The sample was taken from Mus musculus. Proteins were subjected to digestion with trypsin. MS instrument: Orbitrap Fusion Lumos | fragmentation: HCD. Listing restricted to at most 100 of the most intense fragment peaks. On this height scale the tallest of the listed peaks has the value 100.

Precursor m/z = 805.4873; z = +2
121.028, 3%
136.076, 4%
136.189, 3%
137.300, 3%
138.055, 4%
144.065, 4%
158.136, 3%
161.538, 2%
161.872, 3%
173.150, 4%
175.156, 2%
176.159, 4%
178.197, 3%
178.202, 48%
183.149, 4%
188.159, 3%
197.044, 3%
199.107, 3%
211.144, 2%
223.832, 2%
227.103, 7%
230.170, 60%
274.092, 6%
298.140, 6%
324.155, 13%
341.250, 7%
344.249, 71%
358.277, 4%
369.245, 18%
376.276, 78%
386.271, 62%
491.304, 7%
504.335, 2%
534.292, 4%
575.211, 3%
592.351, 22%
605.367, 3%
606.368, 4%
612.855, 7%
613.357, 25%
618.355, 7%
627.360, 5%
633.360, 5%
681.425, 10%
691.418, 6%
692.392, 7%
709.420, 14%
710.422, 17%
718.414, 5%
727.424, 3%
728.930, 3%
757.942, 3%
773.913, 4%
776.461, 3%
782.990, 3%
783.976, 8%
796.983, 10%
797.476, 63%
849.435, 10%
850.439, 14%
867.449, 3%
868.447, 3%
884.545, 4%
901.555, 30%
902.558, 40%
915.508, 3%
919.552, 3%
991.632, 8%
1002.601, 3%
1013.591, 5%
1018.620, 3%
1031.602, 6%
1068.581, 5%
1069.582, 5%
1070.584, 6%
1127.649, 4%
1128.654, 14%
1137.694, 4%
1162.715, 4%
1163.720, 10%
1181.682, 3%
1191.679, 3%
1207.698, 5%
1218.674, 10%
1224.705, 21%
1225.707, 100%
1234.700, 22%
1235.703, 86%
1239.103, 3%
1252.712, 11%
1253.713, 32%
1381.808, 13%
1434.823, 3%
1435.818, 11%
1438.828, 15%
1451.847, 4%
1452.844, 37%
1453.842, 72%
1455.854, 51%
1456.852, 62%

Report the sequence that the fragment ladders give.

Since the precursor at m/z 805.4873 has charge 2+, its neutral mass is 1608.960 Da.

Start at 19.018 (water plus a proton) and follow the y series from the C-terminus:
y1 376.276: +357.258 = K(+229.16)
y2 491.304: +115.028 = D
y3 592.351: +101.047 = T
y4 691.418: +99.067 = V
y6 901.555: +210.137 = a gap that could be L/I + P
y8 1127.649: +226.094 = a gap that could be E + P
y9 1224.705: +97.056 = P
From the final y ion to the whole peptide (MH+): 385.26 = R with the terminal +229.16

The b ladder begins at 1.007 (a proton) and is read from the N-terminus:
b1 386.271: +385.264 = R with the terminal +229.16
b 709.420: +323.149 = a gap that could be H + W
b 919.552: +210.132 = a gap that could be L/I + P
b 1018.620: +99.068 = V
b 1234.700: +216.080 = a gap that could be D + T, or E + S
Subtract the last b ion from the whole peptide (MH+, less water): 357.26 = K(+229.16)

Putting the steps together: [TMT6plex]-RP[226.094][210.132]VTDK[TMT6plex]. This is not a full sequence.

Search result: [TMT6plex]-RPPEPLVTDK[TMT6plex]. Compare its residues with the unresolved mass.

PE weighs 226.095, for the gap of 226.094.
PL weighs 210.137, for the gap of 210.132.
Whole peptide: calculated 1608.960 Da, measured 1608.960.

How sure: secure, 99%
Fragment matches: 376.276 is y1, 386.271 is b1, 230.170 is intact tag, 901.555 is y6, 1234.700 is b9, 592.351 is y3, 1224.705 is y9, 709.420 is b4, 324.155 is int PPE, 681.425 is a4, 692.392 is b4-NH3, 612.855 is y9²⁺, 491.304 is y2, 691.418 is y4, 633.360 is int PPEPLV, 534.292 is int PPEPL, 1127.649 is y8, 358.277 is a1, 1018.620 is b7, 919.552 is b6